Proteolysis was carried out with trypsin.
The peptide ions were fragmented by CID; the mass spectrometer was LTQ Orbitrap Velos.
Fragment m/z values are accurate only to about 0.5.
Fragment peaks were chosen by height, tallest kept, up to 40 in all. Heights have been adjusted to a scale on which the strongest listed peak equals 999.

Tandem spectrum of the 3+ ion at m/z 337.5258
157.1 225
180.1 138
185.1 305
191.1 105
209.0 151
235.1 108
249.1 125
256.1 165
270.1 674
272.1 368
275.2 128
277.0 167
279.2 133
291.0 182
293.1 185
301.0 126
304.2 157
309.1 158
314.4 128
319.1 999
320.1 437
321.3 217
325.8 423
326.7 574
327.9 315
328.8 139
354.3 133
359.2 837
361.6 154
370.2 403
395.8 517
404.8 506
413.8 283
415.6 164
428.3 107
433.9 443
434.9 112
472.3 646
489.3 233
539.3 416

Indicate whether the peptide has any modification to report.
No reportable modification.

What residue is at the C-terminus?
Residue: arginine (R).

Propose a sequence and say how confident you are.
AIEPQLSPR [secure]

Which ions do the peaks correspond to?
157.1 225 a2 or y1-H2O
180.1 138 y3 2+
185.1 305 b2
191.1 105 unknown
209.0 151 unknown
235.1 108 unknown
249.1 125 unknown
256.1 165 unknown
270.1 674 b5 2+
272.1 368 y2
275.2 128 unknown
277.0 167 unknown
279.2 133 unknown
291.0 182 unknown
293.1 185 unknown
301.0 126 y5 2+
304.2 157 unknown
309.1 158 unknown
314.4 128 unknown
319.1 999 unknown
320.1 437 unknown
321.3 217 unknown
325.8 423 unknown
326.7 574 b6 2+
327.9 315 unknown
328.8 139 unknown
354.3 133 unknown
359.2 837 y3
361.6 154 unknown
370.2 403 b7 2+
395.8 517 unknown
404.8 506 unknown
413.8 283 y7 2+
415.6 164 unknown
428.3 107 unknown
433.9 443 unknown
434.9 112 unknown
472.3 646 y4
489.3 233 unknown
539.3 416 b5

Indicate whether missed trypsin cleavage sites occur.
None present.